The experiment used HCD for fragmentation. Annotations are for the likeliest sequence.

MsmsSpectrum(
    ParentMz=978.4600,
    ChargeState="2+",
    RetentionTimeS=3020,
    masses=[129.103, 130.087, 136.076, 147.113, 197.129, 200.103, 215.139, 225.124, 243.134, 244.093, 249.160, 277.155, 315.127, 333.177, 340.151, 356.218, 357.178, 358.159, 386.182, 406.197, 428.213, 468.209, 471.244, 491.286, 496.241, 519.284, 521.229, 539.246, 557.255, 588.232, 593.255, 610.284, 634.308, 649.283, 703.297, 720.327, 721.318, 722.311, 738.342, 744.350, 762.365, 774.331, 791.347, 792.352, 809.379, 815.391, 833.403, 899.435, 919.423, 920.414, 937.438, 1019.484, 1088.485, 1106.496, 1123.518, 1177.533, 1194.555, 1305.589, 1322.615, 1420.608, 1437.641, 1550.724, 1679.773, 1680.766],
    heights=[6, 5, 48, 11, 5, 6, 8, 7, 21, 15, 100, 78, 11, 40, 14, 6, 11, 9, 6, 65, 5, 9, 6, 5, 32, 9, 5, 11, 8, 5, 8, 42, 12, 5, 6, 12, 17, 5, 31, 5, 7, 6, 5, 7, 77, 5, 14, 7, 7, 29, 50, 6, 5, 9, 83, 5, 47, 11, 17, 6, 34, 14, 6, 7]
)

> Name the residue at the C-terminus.
K, that is, lysine.

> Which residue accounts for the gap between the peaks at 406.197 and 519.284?
Taking the difference yields 113.087, in agreement with leucine or isoleucine (L/I), residue mass 113.084.

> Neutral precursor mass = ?
The expression (m/z − 1.00728) × 2 evaluates to 1954.905 Da.

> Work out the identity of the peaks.
y_1 +K = 147.113, y_3 +GE = 333.177, y_4 +Y = 496.241, y_5 +N = 610.284, y_6 +Q = 738.342, y_7 +A = 809.379, y_8 +Q = 937.438, y_9 +W = 1123.518, y_10 +A = 1194.555, y_11 +Q = 1322.615, y_12 +D = 1437.641, y_13 +L = 1550.724, y_14 +E = 1679.773, b_2 +YL = 277.155, b_3 +E = 406.197, b_4 +L = 519.284, b_5 +D = 634.308, b_6 +Q = 762.365, b_7 +A = 833.403, b_8 +W = 1019.484, b_14 = 1680.766, y_1-H2O = 129.103, y_1-NH3 = 130.087, y_5-NH3 = 593.255, y_6-H2O = 720.327, y_6-NH3 = 721.318, y_7-NH3 = 792.352, y_8-H2O = 919.423, y_8-NH3 = 920.414, y_9-NH3 = 1106.496, y_10-NH3 = 1177.533, y_11-NH3 = 1305.589, y_12-NH3 = 1420.608, b_6-H2O = 744.350, b_7-H2O = 815.391, a_2 = 249.160, a_4 = 491.286, int QA = 200.103, int LE-CO = 215.139, int LE-H2O = 225.124, int LE = 243.134, int DQ = 244.093, int DQA = 315.127, int ELD-H2O = 340.151, int LEL = 356.218, int LDQ = 357.178, int ELD = 358.159, int QAW = 386.182, int LDQA = 428.213, int LELD = 471.244, imm Y = 136.076

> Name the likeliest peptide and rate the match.
- YLELDQAWQAQNYGEK | confident

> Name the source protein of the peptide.
Outer dynein arm-docking complex subunit 4 (ODAD4, Q96NG3), residues 407 to 422.